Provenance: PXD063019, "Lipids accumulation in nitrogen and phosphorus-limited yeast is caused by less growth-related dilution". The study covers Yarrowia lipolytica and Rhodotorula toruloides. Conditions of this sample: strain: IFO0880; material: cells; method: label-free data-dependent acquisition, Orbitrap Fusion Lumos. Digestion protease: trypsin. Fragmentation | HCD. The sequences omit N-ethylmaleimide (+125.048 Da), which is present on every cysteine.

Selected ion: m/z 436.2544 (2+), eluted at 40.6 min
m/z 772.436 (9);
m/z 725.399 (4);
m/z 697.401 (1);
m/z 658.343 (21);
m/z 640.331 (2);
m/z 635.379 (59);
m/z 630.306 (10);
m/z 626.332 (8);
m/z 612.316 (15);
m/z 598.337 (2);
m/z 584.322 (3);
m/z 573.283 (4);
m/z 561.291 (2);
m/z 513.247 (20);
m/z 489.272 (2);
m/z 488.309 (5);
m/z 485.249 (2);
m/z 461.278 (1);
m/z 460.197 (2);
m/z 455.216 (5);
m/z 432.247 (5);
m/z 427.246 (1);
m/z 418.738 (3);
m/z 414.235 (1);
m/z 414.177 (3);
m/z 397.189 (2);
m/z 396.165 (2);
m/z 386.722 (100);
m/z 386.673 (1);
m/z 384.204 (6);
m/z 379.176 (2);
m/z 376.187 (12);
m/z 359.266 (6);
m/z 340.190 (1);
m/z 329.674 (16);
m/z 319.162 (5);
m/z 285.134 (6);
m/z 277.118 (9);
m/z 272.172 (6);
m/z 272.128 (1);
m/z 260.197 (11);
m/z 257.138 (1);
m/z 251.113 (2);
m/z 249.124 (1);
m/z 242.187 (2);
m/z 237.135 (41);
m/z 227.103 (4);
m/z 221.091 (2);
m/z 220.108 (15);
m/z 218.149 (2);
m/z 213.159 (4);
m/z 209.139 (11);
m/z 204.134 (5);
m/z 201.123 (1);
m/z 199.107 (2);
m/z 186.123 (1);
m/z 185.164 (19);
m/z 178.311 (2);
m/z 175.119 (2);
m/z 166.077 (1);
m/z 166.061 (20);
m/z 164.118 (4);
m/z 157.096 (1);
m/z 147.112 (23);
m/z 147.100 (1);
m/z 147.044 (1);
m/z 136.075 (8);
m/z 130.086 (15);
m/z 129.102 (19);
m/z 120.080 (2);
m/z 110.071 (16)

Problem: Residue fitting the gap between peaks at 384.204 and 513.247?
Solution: It works out to 129.043, which fits glutamate (E) (residue mass 129.043).

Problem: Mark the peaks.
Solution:
147.112 → y(1) +K
260.197 → y(2) +L
359.266 → y(3) +V
488.309 → y(4) +E
635.379 → y(5) +F
772.436 → y(6) +H
386.722 → y(6)++
237.135 → b(2) +VH
384.204 → b(3) +F
513.247 → b(4) +E
612.316 → b(5) +V
725.399 → b(6) +L
129.102 → y(1)-H2O
130.086 → y(1)-NH3
242.187 → y(2)-H2O
209.139 → a(2)
485.249 → a(4)
584.322 → a(5)
697.401 → a(6)
185.164 → int VL-CO
213.159 → int VL
249.124 → int FE-CO
257.138 → int HF-CO
277.118 → int FE
285.134 → int HF
376.187 → int FEV
396.165 → int HFE-H2O
414.177 → int HFE
489.272 → int FEVL
110.071 → Imm-H
120.080 → Imm-F

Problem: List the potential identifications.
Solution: VHFEVLK
Assignment confidence: 99%

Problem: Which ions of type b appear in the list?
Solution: b2, b3, b4, b5 and b6.